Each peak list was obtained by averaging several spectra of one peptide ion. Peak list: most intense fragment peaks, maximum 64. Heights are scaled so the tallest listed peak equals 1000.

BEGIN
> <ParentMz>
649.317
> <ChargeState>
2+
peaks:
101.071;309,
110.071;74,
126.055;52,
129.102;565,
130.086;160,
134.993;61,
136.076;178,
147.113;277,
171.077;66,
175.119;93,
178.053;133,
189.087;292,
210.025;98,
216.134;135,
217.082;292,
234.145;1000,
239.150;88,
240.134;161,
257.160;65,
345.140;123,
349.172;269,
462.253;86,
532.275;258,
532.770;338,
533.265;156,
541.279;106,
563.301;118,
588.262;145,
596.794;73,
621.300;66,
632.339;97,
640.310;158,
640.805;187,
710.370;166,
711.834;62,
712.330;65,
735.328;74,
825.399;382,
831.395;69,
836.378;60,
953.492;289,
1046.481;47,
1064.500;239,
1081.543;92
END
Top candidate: SEQKDFTIDSK
Probability correct: 99%
Modified residues: none | Theoretical neutral mass: 1296.6198 Da | Matched intensity: 83% | Bonds covered: 9 of 10 | Order not shown by the fragments: S1-E2
Peak identities:
101.071 → imm Q
129.102 → y1-H2O
130.086 → y1-NH3
147.113 → y1
189.087 → a2
216.134 → y2-H2O
217.082 → b2
234.145 → y2
257.160 → internal QK
345.140 → b3
349.172 → y3
462.253 → y4
532.275 → y9-H2O++
532.770 → y9-NH3++
533.265 → y9-NH3++ isotope
541.279 → y9++
563.301 → y5
588.262 → b5
596.794 → y10-H2O++
640.310 → precursor-H2O++
640.805 → precursor-NH3++
710.370 → y6
735.328 → b6
825.399 → y7
836.378 → b7
953.492 → y8
1046.481 → b9-H2O
1064.500 → b9
1081.543 → y9

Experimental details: The biological source of the sample is Escherichia coli. Peptide fragmentation: HCD.